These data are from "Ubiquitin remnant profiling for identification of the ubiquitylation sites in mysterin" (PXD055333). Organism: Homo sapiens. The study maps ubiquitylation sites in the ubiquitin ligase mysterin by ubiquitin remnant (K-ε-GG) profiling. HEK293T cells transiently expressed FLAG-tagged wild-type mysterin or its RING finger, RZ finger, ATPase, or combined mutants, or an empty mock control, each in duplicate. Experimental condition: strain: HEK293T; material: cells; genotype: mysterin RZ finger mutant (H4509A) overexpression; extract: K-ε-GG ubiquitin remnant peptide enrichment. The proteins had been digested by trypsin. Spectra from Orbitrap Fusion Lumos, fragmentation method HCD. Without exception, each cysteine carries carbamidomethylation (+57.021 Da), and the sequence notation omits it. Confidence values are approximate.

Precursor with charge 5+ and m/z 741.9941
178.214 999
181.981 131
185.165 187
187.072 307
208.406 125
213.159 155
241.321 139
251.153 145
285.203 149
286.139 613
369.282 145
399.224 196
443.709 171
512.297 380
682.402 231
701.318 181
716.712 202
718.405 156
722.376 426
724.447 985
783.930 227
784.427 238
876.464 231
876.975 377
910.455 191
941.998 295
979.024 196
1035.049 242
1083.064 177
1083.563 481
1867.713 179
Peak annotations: 187.072 b2; 286.139 b3; 399.224 b4; 512.297 y4; 682.402 y6; 722.376 y19+++; 783.930 y13++; 784.427 y13++ M+1; 876.464 y15++; 876.975 b15++; 941.998 y16++; 1083.064 y19++
Plausible peptides:
* DAVLLVFANK[GG]QDLPNAMNAAEITDK[GG]LGLHSLR: 0.35
Precursor neutral mass: 3704.934 Da